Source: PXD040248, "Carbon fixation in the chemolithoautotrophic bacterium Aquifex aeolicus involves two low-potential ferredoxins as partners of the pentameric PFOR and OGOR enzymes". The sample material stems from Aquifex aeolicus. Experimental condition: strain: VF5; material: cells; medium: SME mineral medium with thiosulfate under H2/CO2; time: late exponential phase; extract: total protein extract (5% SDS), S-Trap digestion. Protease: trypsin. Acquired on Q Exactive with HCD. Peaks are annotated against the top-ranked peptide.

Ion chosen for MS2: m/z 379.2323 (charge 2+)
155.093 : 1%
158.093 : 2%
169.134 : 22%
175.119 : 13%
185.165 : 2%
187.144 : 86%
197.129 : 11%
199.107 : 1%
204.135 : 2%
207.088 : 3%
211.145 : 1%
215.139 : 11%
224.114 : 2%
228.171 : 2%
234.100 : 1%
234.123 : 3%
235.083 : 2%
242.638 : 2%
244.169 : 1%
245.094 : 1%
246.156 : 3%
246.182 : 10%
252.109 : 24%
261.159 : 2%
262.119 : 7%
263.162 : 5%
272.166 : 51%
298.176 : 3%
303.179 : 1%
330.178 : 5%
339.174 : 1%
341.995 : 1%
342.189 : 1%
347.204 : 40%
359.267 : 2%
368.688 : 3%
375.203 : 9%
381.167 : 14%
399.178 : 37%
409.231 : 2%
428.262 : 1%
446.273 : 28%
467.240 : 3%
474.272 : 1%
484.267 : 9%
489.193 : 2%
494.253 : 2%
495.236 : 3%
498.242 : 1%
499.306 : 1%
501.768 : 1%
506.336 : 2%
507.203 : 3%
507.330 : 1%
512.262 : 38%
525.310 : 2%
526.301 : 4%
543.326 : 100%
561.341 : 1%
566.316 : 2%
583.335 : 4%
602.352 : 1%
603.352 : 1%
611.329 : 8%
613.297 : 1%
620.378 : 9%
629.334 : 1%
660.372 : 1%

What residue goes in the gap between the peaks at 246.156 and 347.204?
The match is threonine (T): gap 101.048, residue mass 101.048.

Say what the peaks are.
175.119 -> y(1)+ +R; 246.156 -> y(2)+ +A; 347.204 -> y(3)+ +T; 446.273 -> y(4)+ +V; 543.326 -> y(5)+ +P; 272.166 -> y(5)++; 215.139 -> b(2)+ +TL; 158.093 -> y(1)-NH3+; 330.178 -> y(3)-NH3+; 428.262 -> y(4)-H2O+; 525.310 -> y(5)-H2O+; 526.301 -> y(5)-NH3+; 263.162 -> y(5)-H2O++; 197.129 -> b(2)-H2O+; 187.144 -> a(2)+; 211.145 -> LP internal; 298.176 -> PVT internal

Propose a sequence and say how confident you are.
TLPVTAR
P(correct): 99%

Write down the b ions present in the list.
b2.